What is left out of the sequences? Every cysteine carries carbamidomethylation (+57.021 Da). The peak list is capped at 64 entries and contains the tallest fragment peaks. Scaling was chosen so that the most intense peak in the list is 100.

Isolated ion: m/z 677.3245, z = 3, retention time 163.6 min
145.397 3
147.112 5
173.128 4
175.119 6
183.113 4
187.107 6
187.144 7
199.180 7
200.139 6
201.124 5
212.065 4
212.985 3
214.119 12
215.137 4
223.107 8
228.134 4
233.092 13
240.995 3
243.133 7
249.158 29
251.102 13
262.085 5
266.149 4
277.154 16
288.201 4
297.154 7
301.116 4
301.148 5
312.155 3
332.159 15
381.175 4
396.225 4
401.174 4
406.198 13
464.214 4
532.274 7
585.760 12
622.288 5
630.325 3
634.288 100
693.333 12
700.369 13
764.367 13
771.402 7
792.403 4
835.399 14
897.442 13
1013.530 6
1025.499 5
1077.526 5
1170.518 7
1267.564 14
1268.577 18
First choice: YSVNISVPPADQHSDCIK - very likely
Modifications: only the fixed ones | Chemical formula: C87H136N24O30S | Calculated mass: 2028.9575 Da | Protein match: K Homology domain-containing protein (TRIADDRAFT_26766, B3S083) | Residues: 962-979 | Observed mass: 2028.952 Da | Order not shown by the fragments: Y1-S2, V3-N4, I5-V7, P9-H13, S14-I17
Fragment annotation:
m/z 147.112: y1
m/z 223.107: a2
m/z 233.092: b2-H2O
m/z 251.102: b2
m/z 266.149: int. PPA
m/z 301.148: int. SVN
m/z 332.159: b3-H2O
m/z 381.175: int. PPAD
m/z 464.214: b4
m/z 585.760: y10 2+
m/z 622.288: y5
m/z 634.288: y11 2+
m/z 1170.518: y10
m/z 1267.564: y11
m/z 1268.577: y11 13C

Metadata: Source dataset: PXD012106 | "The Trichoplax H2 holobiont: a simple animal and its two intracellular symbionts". Taxon: Trichoplax sp. H2. Recorded for this sample: material: whole animals. Enzyme used for proteolysis: trypsin. The fragmentation method was HCD, and the measurements were made on Q Exactive.